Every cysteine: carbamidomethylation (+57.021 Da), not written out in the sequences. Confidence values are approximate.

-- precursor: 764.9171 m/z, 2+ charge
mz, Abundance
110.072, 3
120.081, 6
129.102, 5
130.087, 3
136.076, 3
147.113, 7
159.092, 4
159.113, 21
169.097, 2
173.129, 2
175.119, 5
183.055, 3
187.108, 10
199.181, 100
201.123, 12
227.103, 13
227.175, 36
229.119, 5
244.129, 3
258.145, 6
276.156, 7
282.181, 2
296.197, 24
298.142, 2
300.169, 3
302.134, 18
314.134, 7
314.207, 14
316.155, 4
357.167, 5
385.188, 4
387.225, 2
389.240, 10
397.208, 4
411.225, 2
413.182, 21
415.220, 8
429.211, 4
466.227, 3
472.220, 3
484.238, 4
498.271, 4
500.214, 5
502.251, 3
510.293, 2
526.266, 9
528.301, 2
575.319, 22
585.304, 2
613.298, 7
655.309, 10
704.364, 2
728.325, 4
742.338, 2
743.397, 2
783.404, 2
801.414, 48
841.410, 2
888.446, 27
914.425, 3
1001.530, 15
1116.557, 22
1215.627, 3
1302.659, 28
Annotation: {"147.113": "y1 +K", "276.156": "y2 +E", "389.240": "y3 +L", "575.319": "y4 +W", "704.364": "y5 +E", "801.414": "y6 +P", "888.446": "y7 +S", "1001.530": "y8 +L", "1116.557": "y9 +D", "1215.627": "y10 +V", "1302.659": "y11 +S", "227.175": "b2 +II", "314.207": "b3 +S", "528.301": "b5 +VD", "129.102": "y1-H2O", "130.087": "y1-NH3", "258.145": "y2-H2O", "783.404": "y6-H2O", "296.197": "b3-H2O", "510.293": "b5-H2O", "199.181": "a2", "159.113": "internal SV-CO", "169.097": "internal SV-H2O", "173.129": "internal IS-CO", "187.108": "internal SV", "201.123": "internal IS", "227.103": "internal PE", "229.119": "internal DL", "300.169": "internal WL", "302.134": "internal SVD", "314.134": "internal SPE", "413.182": "internal PEW", "415.220": "internal ISVD", "429.211": "internal EWL", "500.214": "internal SPEW", "526.266": "internal PEWL", "655.309": "internal PEWLE", "159.092": "Imm-W"}
Peptide: IISVDLSPEWLEK
Reliability: 99%
Competing matches: nothing close
Matched intensity: 86%
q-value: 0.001
Precursor neutral mass: 1527.820 Da
Order taken from the database: none

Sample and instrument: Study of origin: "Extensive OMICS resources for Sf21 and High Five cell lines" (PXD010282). The study's record names Spodoptera frugiperda and Trichoplusia ni. Sample details: strain: Sf21; material: cells; extract: tryptic peptides, high pH reversed-phase prefractionated; method: MaxQuant Andromeda peak list, HCD FTMS. Cleavage enzyme: trypsin. Charge deconvolution was applied to those fragments whose charge was readable.